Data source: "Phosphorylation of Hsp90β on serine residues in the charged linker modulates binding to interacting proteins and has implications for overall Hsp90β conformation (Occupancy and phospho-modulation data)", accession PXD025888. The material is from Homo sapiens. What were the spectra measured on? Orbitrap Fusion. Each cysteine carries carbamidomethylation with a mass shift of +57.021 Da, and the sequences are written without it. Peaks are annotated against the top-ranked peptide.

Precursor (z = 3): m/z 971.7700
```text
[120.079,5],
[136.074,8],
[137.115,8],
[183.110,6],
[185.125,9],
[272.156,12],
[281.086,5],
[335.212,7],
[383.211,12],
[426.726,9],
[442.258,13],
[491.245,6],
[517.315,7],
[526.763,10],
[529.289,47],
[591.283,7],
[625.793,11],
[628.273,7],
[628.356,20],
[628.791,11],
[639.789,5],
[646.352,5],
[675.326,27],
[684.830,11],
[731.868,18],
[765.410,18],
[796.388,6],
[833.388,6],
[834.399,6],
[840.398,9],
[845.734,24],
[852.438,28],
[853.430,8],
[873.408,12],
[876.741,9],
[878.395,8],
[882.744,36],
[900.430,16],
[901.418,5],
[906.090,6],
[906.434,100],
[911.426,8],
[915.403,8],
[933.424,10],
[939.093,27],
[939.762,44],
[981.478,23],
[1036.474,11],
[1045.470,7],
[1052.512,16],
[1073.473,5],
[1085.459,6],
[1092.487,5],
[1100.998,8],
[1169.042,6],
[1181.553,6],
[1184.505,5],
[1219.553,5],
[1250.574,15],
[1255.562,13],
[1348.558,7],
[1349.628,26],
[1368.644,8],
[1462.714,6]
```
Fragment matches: 185.125 y(1) +R[+10.0083], 272.156 y(2) +S, 442.258 y(4) +GI, 529.289 y(5) +S, 628.356 y(6) +V, 765.410 y(7) +H, 383.211 y(7) 2+, 852.438 y(8) +S, 426.726 y(8) 2+, 981.478 y(9) +E, 491.245 y(9) 2+, 1052.512 y(10) +A, 526.763 y(10) 2+, 1181.553 y(11) +E, 591.283 y(11) 2+, 1348.558 y(12) +S[+79.9663], 1085.459 y(19) 2+, 878.395 y(23) 3+, 281.086 b(2) +VT[+79.9663], 1250.574 y(12)-H3PO4, 625.793 y(12)-H3PO4 2+, 675.326 y(13)-H3PO4 2+, 1462.714 y(14)-H3PO4, 731.868 y(14)-H3PO4 2+, 796.388 y(15)-H3PO4 2+, 911.426 y(17)-H3PO4 2+, 1036.474 y(19)-H3PO4 2+, 1100.998 y(20)-H3PO4 2+, 1169.042 y(21)-H3PO4 2+, 183.110 b(2)-H3PO4, 517.315 b(5)-H3PO4, 646.352 b(6)-H3PO4, 1255.562 b(11)-H3PO4, 1368.644 b(12)-H3PO4, 684.830 b(12)-H3PO4 2+, 939.093 p-H3PO4 3+, 335.212 int(PTK[+8.0142]), 136.074 Y immonium, 853.430 y(8) 13C
Putative IDs:
1) VT[+79.9663]PTK[+8.0142]ESYTEEIVS[+79.9663]EAESHVSGISR[+10.0083] (95%)
Precursor mass error: +1.1 ppm; Cleavages seen: 13 of 24; Protein: Deoxynucleotidyltransferase terminal-interacting protein 2 (DNTTIP2, Q5QJE6); Taxon: Homo sapiens; Precursor neutral mass: 2912.288 Da; Residues whose order the peaks leave open: V1-T2, P3-E6, S7-V13, G22-I23